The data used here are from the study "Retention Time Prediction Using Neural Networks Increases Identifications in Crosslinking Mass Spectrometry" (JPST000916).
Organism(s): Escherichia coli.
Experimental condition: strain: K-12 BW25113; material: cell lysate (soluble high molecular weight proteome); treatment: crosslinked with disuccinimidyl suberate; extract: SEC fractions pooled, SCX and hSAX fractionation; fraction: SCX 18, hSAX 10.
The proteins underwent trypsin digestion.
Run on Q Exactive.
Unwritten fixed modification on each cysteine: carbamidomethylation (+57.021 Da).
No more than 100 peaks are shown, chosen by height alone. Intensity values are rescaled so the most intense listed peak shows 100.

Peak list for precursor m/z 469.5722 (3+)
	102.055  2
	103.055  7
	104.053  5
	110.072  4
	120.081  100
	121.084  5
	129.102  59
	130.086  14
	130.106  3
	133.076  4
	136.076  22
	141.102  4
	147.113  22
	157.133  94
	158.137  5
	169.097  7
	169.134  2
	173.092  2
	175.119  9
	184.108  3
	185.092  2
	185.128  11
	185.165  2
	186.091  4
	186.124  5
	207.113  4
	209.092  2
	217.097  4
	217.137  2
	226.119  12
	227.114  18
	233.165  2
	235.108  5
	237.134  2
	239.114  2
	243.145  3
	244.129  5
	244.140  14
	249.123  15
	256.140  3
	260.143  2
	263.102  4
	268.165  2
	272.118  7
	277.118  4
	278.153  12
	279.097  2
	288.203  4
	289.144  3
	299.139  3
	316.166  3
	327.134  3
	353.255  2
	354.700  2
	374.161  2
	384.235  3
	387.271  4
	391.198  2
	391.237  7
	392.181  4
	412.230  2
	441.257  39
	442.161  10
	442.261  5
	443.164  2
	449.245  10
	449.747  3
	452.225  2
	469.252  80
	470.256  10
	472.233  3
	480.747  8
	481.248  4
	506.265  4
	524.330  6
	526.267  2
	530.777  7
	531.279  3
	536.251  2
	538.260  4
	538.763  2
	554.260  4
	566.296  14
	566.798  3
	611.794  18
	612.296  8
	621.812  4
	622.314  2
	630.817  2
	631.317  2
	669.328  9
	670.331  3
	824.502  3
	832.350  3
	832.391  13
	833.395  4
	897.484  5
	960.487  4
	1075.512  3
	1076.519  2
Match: AIFDKYYDLMK 99%
PTMs: none; Monoisotopic mass: 1405.6952 Da; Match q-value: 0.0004; From protein: 2-hydroxy-3-oxopropionate reductase (garR, P0ABQ2); Residues: 141-151
Ions assigned: 120.081 is imm F, 157.133 is a2, 129.102 is y1-18, 136.076 is imm Y, 147.113 is y1, 611.794 is y9^2, 130.086 is y1-17, 832.391 is y6, 278.153 is y2, 185.128 is b2, 442.161 is internal YYD, 669.328 is y5, 480.747 is y7^2, 612.296 is y9^2 M+1, 391.237 is y3, 104.053 is imm M, 244.129 is internal DK, 235.108 is internal FD-28, 158.137 is a2 M+1, 121.084 is imm F M+1, 960.487 is y7, 554.260 is internal FDKY, 263.102 is internal FD, 506.265 is y4, 538.260 is y8^2, 833.395 is y6 M+1, 392.181 is internal YDL, 481.248 is y7^2 M+1, 130.106 is y1-18 M+1, 299.139 is internal YY-28, 472.233 is y7-17^2, 1075.512 is y8, 670.331 is y5 M+1, 327.134 is internal YY, 279.097 is internal YD, 391.198 is internal FDK, 1076.519 is y8 M+1, 260.143 is y2-18, 538.763 is y8^2 M+1, 443.164 is internal YYD M+1